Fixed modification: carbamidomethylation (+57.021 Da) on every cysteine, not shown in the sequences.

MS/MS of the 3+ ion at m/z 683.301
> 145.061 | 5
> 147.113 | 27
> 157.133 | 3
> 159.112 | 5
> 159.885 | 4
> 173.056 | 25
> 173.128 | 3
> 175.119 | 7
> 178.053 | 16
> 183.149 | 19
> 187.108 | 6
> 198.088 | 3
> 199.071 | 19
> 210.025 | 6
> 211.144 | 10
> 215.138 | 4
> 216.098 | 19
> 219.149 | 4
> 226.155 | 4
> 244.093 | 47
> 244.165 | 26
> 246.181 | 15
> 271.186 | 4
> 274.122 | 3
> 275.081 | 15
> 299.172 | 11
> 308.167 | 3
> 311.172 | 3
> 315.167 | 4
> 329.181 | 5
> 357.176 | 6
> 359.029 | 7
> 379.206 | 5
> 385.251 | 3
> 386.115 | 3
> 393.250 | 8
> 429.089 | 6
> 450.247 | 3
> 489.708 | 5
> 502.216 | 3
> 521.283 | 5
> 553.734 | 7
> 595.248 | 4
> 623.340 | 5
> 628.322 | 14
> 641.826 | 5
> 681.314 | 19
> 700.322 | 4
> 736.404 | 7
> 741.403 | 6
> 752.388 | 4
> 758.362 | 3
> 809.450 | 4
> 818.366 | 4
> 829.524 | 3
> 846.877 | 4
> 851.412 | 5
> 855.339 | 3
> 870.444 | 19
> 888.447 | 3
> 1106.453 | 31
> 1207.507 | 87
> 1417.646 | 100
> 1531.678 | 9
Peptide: N[Deamidated]GALCNPITGACHCAAGFR - 0.95
Modified residues: deamidation on N1 | Chemical formula: C83H130N28O27S3 | Calculated monoisotopic mass: 2046.8822 Da | Bonds covered: 14 of 18 | Observed mass: 2046.881 Da | Residues whose order the peaks leave open: N1-G2, P7-I8, G10-A11, G17-F18
Peak annotations: 175.119: y1+, 379.206: y3+, 450.247: y4+, 521.283: y5+, 681.314: y6+, 818.366: y7+, 489.708: y8++, 1106.453: y10+, 553.734: y10++, 1207.507: y11+, 1417.646: y13+, 1531.678: y14+, 173.056: b2+, 244.093: b3+, 357.176: b4+, 595.248: y11-H2O++, 700.322: y13-H2O++, 855.339: b17-NH3++, 145.061: a2+, 216.098: a3+, 329.181: a4+, 183.149: int PI-CO, 211.144: int PI, 215.138: int IT, 274.122: int LC, 275.081: int CN

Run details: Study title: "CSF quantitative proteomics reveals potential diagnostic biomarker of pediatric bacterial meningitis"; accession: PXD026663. Sample source (organism): Homo sapiens. Sample details: material: cerebrospinal fluid. The peptides come from proteins digested with trypsin. Instrument: Q Exactive. Peaks come from MaxQuant's processed lists, in which most multiply charged fragments are given as 1+.